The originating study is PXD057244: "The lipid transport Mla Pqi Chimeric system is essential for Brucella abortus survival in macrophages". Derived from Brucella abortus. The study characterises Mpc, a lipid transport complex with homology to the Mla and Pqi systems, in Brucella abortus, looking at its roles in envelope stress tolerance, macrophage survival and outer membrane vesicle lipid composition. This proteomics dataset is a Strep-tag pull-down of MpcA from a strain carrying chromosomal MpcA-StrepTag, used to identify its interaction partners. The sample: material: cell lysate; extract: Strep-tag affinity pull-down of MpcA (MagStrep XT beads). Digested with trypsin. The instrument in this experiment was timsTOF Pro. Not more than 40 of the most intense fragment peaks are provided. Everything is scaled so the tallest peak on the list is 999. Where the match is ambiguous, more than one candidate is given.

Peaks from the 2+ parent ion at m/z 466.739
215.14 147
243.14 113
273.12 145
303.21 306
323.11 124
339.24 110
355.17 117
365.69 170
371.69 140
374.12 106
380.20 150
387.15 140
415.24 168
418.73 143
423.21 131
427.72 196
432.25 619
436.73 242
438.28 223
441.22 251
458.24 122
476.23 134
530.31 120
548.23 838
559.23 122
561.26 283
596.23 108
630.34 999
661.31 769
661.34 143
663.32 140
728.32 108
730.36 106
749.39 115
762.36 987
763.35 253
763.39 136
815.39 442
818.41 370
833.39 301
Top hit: VATLEEDR (secure, 99%)
Observed mass: 931.463 Da | Order taken from the database: E5-R8
Fragment assignments: 273.12 y(2)-NH3, 374.12 int EED, 548.23 y(4), 661.31 y(5), 762.36 y(6), 815.39 y(7)-H2O, 833.39 y(7)